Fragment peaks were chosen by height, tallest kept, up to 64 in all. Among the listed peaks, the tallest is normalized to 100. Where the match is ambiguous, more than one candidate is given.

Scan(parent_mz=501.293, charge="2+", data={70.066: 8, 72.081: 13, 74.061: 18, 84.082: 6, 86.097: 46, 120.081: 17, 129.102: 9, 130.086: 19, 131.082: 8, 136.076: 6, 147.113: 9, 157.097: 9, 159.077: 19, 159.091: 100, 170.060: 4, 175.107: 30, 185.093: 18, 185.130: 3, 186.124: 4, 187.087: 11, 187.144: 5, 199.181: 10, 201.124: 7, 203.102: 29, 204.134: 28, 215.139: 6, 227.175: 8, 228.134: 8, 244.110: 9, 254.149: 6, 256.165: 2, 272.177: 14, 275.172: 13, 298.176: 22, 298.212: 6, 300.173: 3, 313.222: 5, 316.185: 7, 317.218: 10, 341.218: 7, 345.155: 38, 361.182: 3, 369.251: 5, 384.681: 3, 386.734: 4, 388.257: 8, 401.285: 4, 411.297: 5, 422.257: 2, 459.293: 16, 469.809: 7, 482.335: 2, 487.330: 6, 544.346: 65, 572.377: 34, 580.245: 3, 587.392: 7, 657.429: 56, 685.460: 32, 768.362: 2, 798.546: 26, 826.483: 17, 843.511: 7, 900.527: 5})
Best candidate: TGWIGGLLGK
Estimated probability: 0.50
Close rivals: TGWLGGLLGK (0.50)
These differ only by I and L, which have the same mass.
Neutral mass: 1000.571 Da
Assignments for the first candidate: a1 (74.061); K-NH3 immonium (84.082); L/I immonium (86.097); y1-H2O (129.102); y1-NH3 (130.086); a2 (131.082); y1 (147.113); b2 (159.077); W immonium (159.091); y2-H2O (186.124); int LL-CO (199.181); y2 (204.134); int LL (227.175); int IGG (228.134); int GW (244.110); int WI-CO (272.177); int WI (300.173); y3 (317.218); int IGGL (341.218); b3 (345.155); y8 2+ (422.257); y6 (544.346); y7 (657.429); y8-NH3 (826.483); y8 (843.511); y9 (900.527)

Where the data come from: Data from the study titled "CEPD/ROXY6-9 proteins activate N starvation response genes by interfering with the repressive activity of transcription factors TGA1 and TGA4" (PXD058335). Sample: Arabidopsis thaliana. Conditions of this sample: strain: Col-0; material: root; treatment: biotin 150 µM, 1 h; extract: streptavidin pull-down of biotinylated proteins. Enzyme: trypsin. Spectra were acquired on Q Exactive HF. Processing: isotope clusters collapsed and converted to charge 1; other peaks left as measured.